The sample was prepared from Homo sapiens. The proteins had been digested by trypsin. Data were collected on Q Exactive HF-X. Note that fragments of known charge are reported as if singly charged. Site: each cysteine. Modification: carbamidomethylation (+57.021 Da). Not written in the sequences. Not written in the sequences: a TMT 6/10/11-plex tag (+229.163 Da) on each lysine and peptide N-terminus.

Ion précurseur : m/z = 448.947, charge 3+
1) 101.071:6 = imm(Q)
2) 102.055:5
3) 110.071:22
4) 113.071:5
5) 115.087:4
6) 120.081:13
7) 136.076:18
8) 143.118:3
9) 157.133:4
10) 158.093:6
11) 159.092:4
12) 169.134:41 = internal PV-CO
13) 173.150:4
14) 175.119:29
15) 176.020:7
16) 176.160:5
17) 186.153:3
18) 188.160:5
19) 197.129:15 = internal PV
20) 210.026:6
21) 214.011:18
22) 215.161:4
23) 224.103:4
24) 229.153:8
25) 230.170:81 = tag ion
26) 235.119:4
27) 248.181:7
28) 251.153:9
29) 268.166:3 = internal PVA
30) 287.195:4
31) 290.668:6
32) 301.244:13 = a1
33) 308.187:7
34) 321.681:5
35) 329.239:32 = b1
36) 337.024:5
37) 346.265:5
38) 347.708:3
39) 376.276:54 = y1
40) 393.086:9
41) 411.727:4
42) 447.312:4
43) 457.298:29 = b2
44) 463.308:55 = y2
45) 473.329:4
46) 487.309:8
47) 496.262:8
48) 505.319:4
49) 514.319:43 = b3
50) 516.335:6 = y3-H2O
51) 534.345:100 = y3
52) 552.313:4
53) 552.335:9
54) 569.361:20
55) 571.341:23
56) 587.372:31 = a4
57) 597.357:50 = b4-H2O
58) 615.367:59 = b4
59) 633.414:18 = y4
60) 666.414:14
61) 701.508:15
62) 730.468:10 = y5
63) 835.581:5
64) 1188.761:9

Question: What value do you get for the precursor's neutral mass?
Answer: 1343.819 Da, found by subtracting 1.00728 from the m/z and multiplying the difference by 3.

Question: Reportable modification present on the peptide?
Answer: No, there is none to report.

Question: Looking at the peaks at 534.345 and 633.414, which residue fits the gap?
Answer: The spacing comes out at 99.069. That corresponds to valine (V), residue mass 99.068.

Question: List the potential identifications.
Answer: {"VQGTPVASK": 0.99}

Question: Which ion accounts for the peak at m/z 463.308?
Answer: Identity of m/z 463.308: y2 - the last 2 residues (SK), charge 1+.